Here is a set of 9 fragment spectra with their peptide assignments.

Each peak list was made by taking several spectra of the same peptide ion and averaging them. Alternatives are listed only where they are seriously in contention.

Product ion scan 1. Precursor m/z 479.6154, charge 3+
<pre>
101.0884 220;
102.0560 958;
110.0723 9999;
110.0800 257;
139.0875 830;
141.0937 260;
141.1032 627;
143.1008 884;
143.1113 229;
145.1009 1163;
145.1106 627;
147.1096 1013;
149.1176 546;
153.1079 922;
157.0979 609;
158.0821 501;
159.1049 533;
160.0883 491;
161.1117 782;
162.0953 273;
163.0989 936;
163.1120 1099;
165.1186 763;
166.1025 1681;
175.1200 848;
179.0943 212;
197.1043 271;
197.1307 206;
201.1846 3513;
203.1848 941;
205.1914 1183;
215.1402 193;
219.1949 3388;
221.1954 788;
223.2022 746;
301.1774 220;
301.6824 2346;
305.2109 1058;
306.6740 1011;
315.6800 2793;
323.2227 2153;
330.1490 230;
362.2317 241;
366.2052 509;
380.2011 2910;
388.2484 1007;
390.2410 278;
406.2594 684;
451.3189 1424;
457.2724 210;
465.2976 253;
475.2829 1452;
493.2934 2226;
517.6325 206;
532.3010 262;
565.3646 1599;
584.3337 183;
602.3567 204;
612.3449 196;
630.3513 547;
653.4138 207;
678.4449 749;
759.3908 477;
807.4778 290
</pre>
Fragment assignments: imm H (110.0723), b4^2 (380.2011), b3^2 (315.6800), b2 (493.2934), y2 (565.3646), b2-H2O (475.2829), y1 (451.3189), intact tag (305.2109), b3-H2O^2 (306.6740), imm E (102.0560), y3 (678.4449), b1 (406.2594), b3 (630.3513), b4 (759.3908), a2 (465.2976), a3 (602.3567), b3-H2O (612.3449)
Proposed peptides:
#1 (+304.21)-TSHEINK(+304.21) (99%)

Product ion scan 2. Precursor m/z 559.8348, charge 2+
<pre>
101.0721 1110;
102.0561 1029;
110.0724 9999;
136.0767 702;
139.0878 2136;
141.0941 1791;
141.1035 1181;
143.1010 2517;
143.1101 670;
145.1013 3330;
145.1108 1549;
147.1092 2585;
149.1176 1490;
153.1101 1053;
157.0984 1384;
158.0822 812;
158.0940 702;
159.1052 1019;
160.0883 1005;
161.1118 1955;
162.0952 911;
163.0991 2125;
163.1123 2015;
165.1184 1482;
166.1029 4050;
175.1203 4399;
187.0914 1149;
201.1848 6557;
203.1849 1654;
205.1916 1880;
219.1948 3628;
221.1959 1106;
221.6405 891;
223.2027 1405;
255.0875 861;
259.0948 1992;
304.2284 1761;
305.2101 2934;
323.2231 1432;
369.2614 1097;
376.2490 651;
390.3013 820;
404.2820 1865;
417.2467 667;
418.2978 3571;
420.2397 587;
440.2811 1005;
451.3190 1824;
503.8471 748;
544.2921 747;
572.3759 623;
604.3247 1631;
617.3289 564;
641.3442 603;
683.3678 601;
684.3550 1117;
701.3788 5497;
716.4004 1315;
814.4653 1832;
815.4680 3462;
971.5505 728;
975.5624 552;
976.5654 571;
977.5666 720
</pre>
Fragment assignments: y6 (701.3788), y1 (175.1203), b1 (418.2978), intact tag (305.2101), y5 (604.3247), y6-NH3 (684.3550), imm Q (101.0721), a1 (390.3013), y1-NH3 (158.0940)
Proposed peptides:
#1 (+304.21)-LPPGFQR (99%)

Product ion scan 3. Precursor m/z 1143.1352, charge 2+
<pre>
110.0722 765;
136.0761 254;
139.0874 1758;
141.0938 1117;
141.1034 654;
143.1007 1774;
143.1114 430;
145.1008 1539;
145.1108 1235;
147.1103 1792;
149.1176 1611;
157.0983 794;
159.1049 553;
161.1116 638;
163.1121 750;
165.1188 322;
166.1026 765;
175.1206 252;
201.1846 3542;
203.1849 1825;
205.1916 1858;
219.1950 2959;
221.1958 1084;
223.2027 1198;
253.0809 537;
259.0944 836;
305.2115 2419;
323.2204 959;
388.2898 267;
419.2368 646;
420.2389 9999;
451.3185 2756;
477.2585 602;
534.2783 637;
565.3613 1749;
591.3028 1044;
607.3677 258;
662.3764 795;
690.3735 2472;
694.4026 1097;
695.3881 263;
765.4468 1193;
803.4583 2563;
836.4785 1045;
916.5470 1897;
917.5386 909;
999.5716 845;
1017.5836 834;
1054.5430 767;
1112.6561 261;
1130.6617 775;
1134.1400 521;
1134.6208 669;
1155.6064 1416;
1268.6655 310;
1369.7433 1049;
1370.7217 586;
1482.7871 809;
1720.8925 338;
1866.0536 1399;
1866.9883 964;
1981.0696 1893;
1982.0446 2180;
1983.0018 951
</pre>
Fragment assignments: b1 (420.2389), y1 (451.3185), b6 (803.4583), b5 (690.3735), intact tag (305.2115), b7 (916.5470), y2 (565.3613), y8 (1155.6064), y16 (1866.0536), y4 (765.4468), y3 (694.4026), y10 (1369.7433), y5 (836.4785), b4 (591.3028), b7 13C (917.5386), b8-H2O (999.5716), b8 (1017.5836), y11 (1482.7871), a5 (662.3764), int. GV (157.0983), b9 (1130.6617), y7 (1054.5430), prec-NH3^2 (1134.6208), b3 (534.2783), b2 (477.2585), prec-H2O^2 (1134.1400), b15 (1720.8925), y9 (1268.6655), b9-H2O (1112.6561)
Proposed peptides:
#1 (+304.21)-N(+0.98)GGGVILTITSMAAENK(+304.21) (99%)

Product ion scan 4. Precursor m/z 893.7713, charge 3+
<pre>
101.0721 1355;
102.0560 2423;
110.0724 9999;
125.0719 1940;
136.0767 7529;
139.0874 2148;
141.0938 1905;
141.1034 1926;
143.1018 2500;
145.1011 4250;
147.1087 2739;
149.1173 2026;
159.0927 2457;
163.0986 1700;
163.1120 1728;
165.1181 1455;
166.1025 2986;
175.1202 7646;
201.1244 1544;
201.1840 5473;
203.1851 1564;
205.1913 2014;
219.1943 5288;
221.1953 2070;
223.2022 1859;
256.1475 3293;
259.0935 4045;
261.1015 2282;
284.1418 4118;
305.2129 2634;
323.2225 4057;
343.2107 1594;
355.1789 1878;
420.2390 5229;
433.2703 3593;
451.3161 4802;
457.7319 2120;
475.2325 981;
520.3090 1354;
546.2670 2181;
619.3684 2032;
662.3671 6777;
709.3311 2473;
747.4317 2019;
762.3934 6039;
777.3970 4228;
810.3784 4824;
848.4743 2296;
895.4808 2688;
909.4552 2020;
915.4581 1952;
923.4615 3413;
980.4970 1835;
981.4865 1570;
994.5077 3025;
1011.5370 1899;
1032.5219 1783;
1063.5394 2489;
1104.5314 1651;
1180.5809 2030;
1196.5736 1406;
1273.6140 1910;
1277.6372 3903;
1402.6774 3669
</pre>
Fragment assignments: y1 (175.1202), imm Y (136.0767), y7 (810.3784), y11 (1277.6372), b9 (1402.6774), b1 (433.2703), y8 (923.4615), y9 (994.5077), intact tag (305.2129), y6 (709.3311), imm W (159.0927), imm E (102.0560), b5 (848.4743), y5 (546.2670), b3 (619.3684), y10 (1180.5809), b4 (747.4317), b8 (1273.6140), b6 (1011.5370), y6^2 (355.1789), imm Q (101.0721), b2 (520.3090), y4 (475.2325)
Proposed peptides:
#1 (+304.21)-QSVQTYFDEPWALTYANADR (99%)

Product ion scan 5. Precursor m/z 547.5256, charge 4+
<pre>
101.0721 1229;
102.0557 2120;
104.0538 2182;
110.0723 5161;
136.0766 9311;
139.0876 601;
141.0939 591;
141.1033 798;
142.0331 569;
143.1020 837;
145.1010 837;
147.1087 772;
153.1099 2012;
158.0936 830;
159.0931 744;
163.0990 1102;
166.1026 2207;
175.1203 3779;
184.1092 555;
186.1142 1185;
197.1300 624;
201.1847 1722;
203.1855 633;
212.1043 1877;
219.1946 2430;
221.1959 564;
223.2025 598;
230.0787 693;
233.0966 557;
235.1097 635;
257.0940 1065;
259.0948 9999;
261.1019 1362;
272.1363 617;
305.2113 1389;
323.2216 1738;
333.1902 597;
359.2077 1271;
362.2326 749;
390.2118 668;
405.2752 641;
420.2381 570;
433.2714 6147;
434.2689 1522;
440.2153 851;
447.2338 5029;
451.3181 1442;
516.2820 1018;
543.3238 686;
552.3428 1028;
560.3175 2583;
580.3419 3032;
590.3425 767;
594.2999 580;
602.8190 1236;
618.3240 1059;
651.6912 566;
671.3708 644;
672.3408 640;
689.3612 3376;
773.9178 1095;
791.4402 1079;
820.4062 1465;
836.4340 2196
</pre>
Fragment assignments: imm Y (136.0766), b1 (433.2714), y4 (447.2338), y1 (175.1203), y6 (689.3612), b2 (580.3419), y5 (560.3175), imm M (104.0538), imm E (102.0557), int. PN (212.1043), b1 13C (434.2689), y7 (820.4062), intact tag (305.2113), imm Q (101.0721), b4 (791.4402), a2 (552.3428), int. PNID (440.2153), y1-NH3 (158.0936), int. DN (230.0787), y3 (390.2118), a1 (405.2752), y6-NH3 (672.3408), int. AY (235.1097), y2-NH3 (272.1363), int. PN-CO (184.1092)
Proposed peptides:
#1 (+304.21)-QFPNIDNAYMELGTNR (99%)

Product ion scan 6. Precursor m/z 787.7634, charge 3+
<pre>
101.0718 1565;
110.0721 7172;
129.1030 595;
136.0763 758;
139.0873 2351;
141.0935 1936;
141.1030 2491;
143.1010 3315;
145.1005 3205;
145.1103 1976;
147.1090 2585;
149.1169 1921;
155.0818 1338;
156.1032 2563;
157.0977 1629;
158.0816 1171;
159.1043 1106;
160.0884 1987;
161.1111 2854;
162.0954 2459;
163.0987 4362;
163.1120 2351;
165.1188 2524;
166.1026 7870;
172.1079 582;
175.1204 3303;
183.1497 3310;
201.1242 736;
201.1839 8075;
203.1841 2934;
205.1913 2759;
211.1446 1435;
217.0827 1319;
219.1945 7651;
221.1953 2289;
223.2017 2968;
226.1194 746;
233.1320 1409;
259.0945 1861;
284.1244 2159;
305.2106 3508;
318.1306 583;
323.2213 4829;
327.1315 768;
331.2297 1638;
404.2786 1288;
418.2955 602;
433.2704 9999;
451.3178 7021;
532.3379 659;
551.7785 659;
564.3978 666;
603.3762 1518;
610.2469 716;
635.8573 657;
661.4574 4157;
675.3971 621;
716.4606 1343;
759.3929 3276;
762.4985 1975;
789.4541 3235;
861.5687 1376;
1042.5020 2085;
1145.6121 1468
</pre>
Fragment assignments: b1 (433.2704), y1 (451.3178), y3 (661.4574), intact tag (305.2106), b4 (759.3929), int. PGE (284.1244), b7 (1042.5020), y4 (762.4985), y3^2 (331.2297), imm Q (101.0718), y5 (861.5687), int. PND (327.1315), int. PNDPGE (610.2469), y2 (564.3978)
Proposed peptides:
#1 (+304.21)-QPNDPGEITN(+0.98)EVTPIK(+304.21) (99%)

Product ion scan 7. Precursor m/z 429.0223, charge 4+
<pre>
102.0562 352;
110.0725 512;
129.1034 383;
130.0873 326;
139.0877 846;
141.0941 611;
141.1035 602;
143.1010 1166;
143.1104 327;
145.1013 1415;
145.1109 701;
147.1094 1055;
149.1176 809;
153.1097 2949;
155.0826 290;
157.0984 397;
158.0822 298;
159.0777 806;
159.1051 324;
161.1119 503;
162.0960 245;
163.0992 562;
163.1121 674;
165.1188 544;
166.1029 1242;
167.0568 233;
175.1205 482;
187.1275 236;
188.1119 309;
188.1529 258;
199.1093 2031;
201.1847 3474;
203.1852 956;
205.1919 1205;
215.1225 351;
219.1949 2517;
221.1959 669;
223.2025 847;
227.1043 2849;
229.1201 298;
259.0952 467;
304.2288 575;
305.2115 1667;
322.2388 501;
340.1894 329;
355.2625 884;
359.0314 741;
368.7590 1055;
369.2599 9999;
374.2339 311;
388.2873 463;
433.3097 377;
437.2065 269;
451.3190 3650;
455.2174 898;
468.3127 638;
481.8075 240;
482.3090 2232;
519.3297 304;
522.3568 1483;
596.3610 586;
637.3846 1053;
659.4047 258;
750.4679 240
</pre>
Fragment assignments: b1^2 (369.2599), y1 (451.3190), b3^2 (482.3090), intact tag (305.2115), y2 (522.3568), y3 (637.3846), int. PELD (455.2174), b5^2 (596.3610), y1-H2O (433.3097), imm E (102.0562), int. PEL (340.1894), y4 (750.4679)
Proposed peptides:
#1 (+304.21)-K(+304.21)PELDAK(+304.21) (99%)

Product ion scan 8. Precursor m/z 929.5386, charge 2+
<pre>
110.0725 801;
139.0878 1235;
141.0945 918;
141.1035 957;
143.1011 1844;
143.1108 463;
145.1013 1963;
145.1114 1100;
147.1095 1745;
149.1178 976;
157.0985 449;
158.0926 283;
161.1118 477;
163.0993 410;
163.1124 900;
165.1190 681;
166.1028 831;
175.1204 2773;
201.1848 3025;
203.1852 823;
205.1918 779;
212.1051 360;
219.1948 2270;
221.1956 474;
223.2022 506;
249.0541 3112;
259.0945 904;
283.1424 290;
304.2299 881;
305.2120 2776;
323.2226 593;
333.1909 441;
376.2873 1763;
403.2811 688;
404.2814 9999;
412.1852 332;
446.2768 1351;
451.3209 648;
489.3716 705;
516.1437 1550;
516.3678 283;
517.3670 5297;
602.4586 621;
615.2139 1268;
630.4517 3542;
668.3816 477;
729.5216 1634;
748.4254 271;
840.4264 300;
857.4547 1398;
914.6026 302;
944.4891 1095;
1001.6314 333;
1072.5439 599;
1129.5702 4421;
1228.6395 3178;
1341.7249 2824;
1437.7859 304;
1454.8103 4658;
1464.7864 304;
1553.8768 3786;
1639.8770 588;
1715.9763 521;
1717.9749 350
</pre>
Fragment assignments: b1 (404.2814), b2 (517.3670), y14 (1454.8103), y11 (1129.5702), b3 (630.4517), y12 (1228.6395), y13 (1341.7249), intact tag (305.2120), y1 (175.1204), a1 (376.2873), b4 (729.5216), y8 (857.4547), y4 (446.2768), y9 (944.4891), a2 (489.3716), a3 (602.4586), y10 (1072.5439), int. VG (157.0985), y3 (333.1909), int. PN (212.1051), b7 (1001.6314), int. PNAE (412.1852), y14-NH3 (1437.7859), b6 (914.6026), y8-NH3 (840.4264), int. PNA (283.1424), y1-NH3 (158.0926)
Proposed peptides:
#1 (+304.21)-VLLVGQSPNAELSAR (99%)

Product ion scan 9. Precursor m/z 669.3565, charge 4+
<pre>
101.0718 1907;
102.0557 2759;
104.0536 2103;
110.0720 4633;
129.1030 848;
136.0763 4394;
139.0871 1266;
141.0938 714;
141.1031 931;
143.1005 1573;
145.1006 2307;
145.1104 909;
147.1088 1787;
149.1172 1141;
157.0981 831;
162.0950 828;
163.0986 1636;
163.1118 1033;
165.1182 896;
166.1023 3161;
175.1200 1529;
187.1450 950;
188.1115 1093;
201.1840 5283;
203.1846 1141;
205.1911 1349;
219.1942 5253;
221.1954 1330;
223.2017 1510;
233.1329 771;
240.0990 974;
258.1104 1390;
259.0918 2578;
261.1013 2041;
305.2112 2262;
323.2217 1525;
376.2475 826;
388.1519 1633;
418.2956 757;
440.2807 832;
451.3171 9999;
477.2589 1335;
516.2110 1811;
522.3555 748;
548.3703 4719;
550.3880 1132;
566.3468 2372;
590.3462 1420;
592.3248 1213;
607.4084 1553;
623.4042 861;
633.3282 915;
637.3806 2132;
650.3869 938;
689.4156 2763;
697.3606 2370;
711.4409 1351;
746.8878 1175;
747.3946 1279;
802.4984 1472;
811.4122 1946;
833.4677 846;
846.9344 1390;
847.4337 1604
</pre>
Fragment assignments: y1 (451.3171), imm H (110.0720), imm Y (136.0763), imm E (102.0557), y2 (566.3468), b9^2 (697.3606), intact tag (305.2112), y3 (637.3806), imm M (104.0536), b11^2 (811.4122), imm Q (101.0718), b12^2 13C (847.4337), b12^2 (846.9344), b10^2 13C (747.3946), b10^2 (746.8878), b3 (650.3869), b8^2 (633.3282)
Proposed peptides:
#1 (+304.21)-TMIYVTHDQVEAMTLADK(+304.21) (99%)

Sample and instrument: organism=Escherichia coli. The experiment used HCD for fragmentation.